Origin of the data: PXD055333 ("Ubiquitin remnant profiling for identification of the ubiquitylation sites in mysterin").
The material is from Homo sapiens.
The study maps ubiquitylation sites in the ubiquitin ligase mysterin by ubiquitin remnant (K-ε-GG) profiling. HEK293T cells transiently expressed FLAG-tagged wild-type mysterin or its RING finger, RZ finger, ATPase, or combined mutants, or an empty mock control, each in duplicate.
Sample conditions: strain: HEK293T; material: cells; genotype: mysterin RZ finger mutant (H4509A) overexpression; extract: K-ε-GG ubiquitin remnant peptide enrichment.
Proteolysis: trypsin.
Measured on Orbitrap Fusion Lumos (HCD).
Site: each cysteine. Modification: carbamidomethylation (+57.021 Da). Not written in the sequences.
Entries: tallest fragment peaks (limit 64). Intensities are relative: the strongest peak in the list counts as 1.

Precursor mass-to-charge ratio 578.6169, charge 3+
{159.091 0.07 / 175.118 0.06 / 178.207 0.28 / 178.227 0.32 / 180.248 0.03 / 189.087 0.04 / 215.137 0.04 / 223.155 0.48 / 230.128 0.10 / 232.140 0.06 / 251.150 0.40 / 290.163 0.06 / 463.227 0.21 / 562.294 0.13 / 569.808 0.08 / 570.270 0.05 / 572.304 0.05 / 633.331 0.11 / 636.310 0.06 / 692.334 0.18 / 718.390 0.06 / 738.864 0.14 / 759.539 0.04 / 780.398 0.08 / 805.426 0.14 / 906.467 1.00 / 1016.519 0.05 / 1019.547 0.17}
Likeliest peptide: WAPNENK(gg)FAVGSGSR [high]
Explained intensity: 21%
Backbone bonds with an ion: 6 of 14
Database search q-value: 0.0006
From protein: Actin-related protein 2/3 complex subunit 1B (ARPC1B, O15143)
Location: 104-118
Residues the ladder does not order: W1-A2, P3-K7, G11-S14
Labelled peaks:
- 159.09: imm. W
- 175.12: y1
- 230.13: a2
- 463.23: y5
- 562.29: y6
- 633.33: y7
- 636.31: b10(2+)
- 738.86: y13(2+)
- 780.40: y8